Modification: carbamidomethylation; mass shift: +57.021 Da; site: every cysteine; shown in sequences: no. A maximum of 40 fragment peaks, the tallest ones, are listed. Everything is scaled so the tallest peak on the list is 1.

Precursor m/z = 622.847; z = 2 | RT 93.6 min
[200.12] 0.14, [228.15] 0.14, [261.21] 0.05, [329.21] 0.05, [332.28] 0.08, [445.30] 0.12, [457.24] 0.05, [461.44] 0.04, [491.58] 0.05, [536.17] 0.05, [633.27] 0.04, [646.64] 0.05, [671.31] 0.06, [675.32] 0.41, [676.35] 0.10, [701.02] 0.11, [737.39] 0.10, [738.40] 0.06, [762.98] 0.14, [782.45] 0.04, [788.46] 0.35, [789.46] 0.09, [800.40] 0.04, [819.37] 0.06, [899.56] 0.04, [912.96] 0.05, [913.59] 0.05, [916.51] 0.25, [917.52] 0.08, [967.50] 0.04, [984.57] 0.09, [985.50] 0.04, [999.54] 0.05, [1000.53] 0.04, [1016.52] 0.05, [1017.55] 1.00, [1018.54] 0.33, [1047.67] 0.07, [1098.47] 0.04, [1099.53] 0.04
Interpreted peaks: 261.21 y2 +NK, 332.28 y3 +A, 445.30 y4 +L, 675.32 y6 +TE, 788.46 y7 +L, 916.51 y8 +Q, 1017.55 y9 +T, 228.15 b2 +NI, 329.21 b3 +T, 457.24 b4 +Q, 671.31 b6 +LT, 800.40 b7 +E, 913.59 b8 +L, 984.57 b9 +A, 1098.47 b10 +N, 899.56 y8-NH3, 999.54 y9-H2O, 782.45 b7-H2O, 967.50 b9-NH3, 200.12 a2, 676.35 y6 isotope, 789.46 y7 isotope, 917.52 y8 isotope, 985.50 b9 isotope, 1018.54 y9 isotope
Match: NITQLTELANK
Confidence: very high, 99%
PTMs: none
Chemical formula: C53H93N15O19
Backbone bonds with an ion: 9 of 10
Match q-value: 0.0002
Species: Bdellovibrio bacteriovorus
Measured neutral mass: 1243.679 Da
Order taken from the database: N1-I2

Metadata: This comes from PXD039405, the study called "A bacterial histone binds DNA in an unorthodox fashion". Digest: trypsin. The fragmentation method was CID. MS2 resolution: low (0.5 m/z tolerance).